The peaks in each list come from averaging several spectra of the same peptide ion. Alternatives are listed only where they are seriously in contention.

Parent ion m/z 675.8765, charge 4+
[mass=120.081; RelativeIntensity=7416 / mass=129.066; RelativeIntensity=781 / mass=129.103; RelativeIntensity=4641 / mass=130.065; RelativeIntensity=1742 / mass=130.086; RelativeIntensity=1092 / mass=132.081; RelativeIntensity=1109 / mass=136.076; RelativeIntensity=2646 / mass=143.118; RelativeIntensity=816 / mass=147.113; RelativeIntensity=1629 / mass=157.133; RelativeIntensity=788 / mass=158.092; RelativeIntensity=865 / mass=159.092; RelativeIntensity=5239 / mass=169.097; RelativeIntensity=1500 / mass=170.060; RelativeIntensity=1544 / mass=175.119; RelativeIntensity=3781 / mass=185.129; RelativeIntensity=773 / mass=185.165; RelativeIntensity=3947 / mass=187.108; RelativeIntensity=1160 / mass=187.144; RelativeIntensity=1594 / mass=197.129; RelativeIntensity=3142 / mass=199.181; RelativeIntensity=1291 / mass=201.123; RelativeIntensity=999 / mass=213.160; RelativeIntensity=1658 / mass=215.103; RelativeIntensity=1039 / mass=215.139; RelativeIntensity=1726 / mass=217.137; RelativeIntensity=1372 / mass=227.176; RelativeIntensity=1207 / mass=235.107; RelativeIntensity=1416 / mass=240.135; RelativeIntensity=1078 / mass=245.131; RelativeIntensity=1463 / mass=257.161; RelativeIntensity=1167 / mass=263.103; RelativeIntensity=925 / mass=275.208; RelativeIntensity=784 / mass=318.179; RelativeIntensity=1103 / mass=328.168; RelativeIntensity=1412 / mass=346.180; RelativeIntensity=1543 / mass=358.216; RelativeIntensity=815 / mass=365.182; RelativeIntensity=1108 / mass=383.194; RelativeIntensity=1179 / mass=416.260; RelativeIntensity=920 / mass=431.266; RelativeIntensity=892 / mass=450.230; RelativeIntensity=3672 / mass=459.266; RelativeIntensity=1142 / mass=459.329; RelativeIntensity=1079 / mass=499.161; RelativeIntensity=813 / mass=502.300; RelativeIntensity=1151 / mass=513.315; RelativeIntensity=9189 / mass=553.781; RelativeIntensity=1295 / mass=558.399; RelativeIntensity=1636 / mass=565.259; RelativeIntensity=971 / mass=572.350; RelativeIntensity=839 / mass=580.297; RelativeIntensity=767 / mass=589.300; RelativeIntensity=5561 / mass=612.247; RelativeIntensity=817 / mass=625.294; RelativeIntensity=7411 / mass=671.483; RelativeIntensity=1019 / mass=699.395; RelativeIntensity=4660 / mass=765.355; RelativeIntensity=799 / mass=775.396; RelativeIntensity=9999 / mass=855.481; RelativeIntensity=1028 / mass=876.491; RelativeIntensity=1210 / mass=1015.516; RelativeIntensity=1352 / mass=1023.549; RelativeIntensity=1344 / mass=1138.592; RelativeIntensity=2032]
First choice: LTMLLLQLPHIGQVQC[+57.0215]GVWPAAVR [0.90]
Mods: carbamidomethylation on C16
Formula: C123H202N34O30S2
Share of listed intensity explained: 32%
Backbone bonds with an ion: 10 of 23
Protein: Aspartate--ammonia ligase (asnA, P00963)
Protein positions: 300-323
Order not shown by the fragments: L1-T2, L6-Q15, G17-V18, A21-V23
Ion assignments:
[mass=120.081; RelativeIntensity=7416; ann=n/a / mass=129.066; RelativeIntensity=781; ann=n/a / mass=129.103; RelativeIntensity=4641; ann=n/a / mass=130.065; RelativeIntensity=1742; ann=n/a / mass=130.086; RelativeIntensity=1092; ann=n/a / mass=132.081; RelativeIntensity=1109; ann=n/a / mass=136.076; RelativeIntensity=2646; ann=n/a / mass=143.118; RelativeIntensity=816; ann=n/a / mass=147.113; RelativeIntensity=1629; ann=n/a / mass=157.133; RelativeIntensity=788; ann=n/a / mass=158.092; RelativeIntensity=865; ann=y1-NH3 / mass=159.092; RelativeIntensity=5239; ann=imm. W / mass=169.097; RelativeIntensity=1500; ann=n/a / mass=170.060; RelativeIntensity=1544; ann=n/a / mass=175.119; RelativeIntensity=3781; ann=y1 / mass=185.129; RelativeIntensity=773; ann=n/a / mass=185.165; RelativeIntensity=3947; ann=n/a / mass=187.108; RelativeIntensity=1160; ann=n/a / mass=187.144; RelativeIntensity=1594; ann=a2 / mass=197.129; RelativeIntensity=3142; ann=b2-H2O / mass=199.181; RelativeIntensity=1291; ann=n/a / mass=201.123; RelativeIntensity=999; ann=n/a / mass=213.160; RelativeIntensity=1658; ann=n/a / mass=215.103; RelativeIntensity=1039; ann=n/a / mass=215.139; RelativeIntensity=1726; ann=b2 / mass=217.137; RelativeIntensity=1372; ann=n/a / mass=227.176; RelativeIntensity=1207; ann=n/a / mass=235.107; RelativeIntensity=1416; ann=n/a / mass=240.135; RelativeIntensity=1078; ann=int PAA / mass=245.131; RelativeIntensity=1463; ann=n/a / mass=257.161; RelativeIntensity=1167; ann=y5++ / mass=263.103; RelativeIntensity=925; ann=n/a / mass=275.208; RelativeIntensity=784; ann=n/a / mass=318.179; RelativeIntensity=1103; ann=n/a / mass=328.168; RelativeIntensity=1412; ann=b3-H2O / mass=346.180; RelativeIntensity=1543; ann=b3 / mass=358.216; RelativeIntensity=815; ann=int MLL / mass=365.182; RelativeIntensity=1108; ann=n/a / mass=383.194; RelativeIntensity=1179; ann=n/a / mass=416.260; RelativeIntensity=920; ann=y4 / mass=431.266; RelativeIntensity=892; ann=a4 / mass=450.230; RelativeIntensity=3672; ann=n/a / mass=459.266; RelativeIntensity=1142; ann=b4 / mass=459.329; RelativeIntensity=1079; ann=n/a / mass=499.161; RelativeIntensity=813; ann=n/a / mass=502.300; RelativeIntensity=1151; ann=n/a / mass=513.315; RelativeIntensity=9189; ann=y5 / mass=553.781; RelativeIntensity=1295; ann=n/a / mass=558.399; RelativeIntensity=1636; ann=n/a / mass=565.259; RelativeIntensity=971; ann=n/a / mass=572.350; RelativeIntensity=839; ann=b5 / mass=580.297; RelativeIntensity=767; ann=n/a / mass=589.300; RelativeIntensity=5561; ann=n/a / mass=612.247; RelativeIntensity=817; ann=n/a / mass=625.294; RelativeIntensity=7411; ann=n/a / mass=671.483; RelativeIntensity=1019; ann=n/a / mass=699.395; RelativeIntensity=4660; ann=y6 / mass=765.355; RelativeIntensity=799; ann=n/a / mass=775.396; RelativeIntensity=9999; ann=n/a / mass=855.481; RelativeIntensity=1028; ann=y8 / mass=876.491; RelativeIntensity=1210; ann=n/a / mass=1015.516; RelativeIntensity=1352; ann=y9 / mass=1023.549; RelativeIntensity=1344; ann=n/a / mass=1138.592; RelativeIntensity=2032; ann=n/a]

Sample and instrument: Sample from Escherichia coli. Fragmentation technique: HCD.